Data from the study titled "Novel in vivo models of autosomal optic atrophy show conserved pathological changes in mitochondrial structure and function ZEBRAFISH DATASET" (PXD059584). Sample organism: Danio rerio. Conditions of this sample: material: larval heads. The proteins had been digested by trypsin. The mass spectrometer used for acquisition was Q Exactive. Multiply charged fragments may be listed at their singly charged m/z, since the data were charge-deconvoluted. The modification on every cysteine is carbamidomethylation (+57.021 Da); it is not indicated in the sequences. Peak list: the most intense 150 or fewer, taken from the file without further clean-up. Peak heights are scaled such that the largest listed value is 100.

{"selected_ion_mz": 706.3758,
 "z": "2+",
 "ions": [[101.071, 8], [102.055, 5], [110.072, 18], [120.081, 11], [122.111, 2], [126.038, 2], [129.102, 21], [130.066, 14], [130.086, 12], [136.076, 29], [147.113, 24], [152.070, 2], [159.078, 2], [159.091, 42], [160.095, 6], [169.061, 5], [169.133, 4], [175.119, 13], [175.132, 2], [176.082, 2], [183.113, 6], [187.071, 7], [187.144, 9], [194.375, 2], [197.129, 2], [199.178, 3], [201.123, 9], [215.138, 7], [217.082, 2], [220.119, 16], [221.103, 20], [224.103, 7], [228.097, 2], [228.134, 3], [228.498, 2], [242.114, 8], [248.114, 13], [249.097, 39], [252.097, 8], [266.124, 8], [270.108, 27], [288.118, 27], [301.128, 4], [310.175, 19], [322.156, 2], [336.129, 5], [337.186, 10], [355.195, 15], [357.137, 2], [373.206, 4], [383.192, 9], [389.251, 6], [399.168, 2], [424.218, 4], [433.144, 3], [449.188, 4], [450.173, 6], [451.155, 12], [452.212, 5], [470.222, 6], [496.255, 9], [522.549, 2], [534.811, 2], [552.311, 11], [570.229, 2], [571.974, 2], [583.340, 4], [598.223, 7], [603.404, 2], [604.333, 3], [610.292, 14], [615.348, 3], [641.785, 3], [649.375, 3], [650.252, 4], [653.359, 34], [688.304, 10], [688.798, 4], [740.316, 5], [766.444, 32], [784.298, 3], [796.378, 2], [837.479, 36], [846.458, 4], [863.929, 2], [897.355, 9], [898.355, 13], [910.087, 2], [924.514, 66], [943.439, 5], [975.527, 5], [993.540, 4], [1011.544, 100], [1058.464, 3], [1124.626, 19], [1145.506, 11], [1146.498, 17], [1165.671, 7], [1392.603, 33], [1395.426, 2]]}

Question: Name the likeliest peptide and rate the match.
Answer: EGTLSSALTYTLR
Confidence: 99%

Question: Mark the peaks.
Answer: 102.055 [a1], 136.076 [imm(Y)], 159.078 [a2], 169.061 [b2-H2O], 175.119 [y1], 183.113 [int(LS-H2O)], 187.071 [b2], 187.144 [int(TL-CO)], 197.129 [int(TL-H2O)], 201.123 [int(LS)], 215.138 [int(TL)], 270.108 [b3-H2O], 288.118 [b3], 373.206 [int(SALT)], 383.192 [b4-H2O], 389.251 [y3], 470.222 [b5-H2O], 552.311 [y4], 604.333 [y11-H2O 2+], 653.359 [y5], 766.444 [y6], 837.479 [y7], 924.514 [y8], 993.540 [y9-H2O], 1011.544 [y9], 1124.626 [y10]

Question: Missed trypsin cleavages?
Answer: No site was missed.